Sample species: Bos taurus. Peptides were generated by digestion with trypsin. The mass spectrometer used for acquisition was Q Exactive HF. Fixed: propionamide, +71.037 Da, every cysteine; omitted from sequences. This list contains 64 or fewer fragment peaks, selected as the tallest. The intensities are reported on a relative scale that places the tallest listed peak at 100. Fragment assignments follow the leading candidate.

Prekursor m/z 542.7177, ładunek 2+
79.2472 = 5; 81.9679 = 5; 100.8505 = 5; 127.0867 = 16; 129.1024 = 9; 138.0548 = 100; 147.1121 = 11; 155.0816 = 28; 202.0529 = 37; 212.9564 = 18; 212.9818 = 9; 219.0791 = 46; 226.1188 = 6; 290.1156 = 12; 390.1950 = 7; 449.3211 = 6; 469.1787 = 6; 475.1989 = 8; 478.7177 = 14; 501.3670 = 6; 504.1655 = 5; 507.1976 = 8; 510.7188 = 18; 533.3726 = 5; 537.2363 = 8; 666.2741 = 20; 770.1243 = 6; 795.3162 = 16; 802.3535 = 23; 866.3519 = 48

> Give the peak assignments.
129.10,y1-H2O
147.11,y1
155.08,b2-CH4SO
219.08,b2
226.12,b3-CH4SO
290.12,b3
390.20,y3
475.20,y8-CH4SO^2
507.20,y8^2
510.72,p-CH4SO^2
537.24,y4
666.27,y5
795.32,y6
802.35,y7-CH4SO
866.35,y7

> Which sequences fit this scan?
AM(+15.99)AEEM(+15.99)NEK
Chance of being right: 99%

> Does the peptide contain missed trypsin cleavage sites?
It has none.

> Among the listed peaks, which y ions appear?
y1, y3, y4, y5, y6, y7 and y8.

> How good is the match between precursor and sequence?
Error -0.4 ppm vs. calculated m/z 542.7179.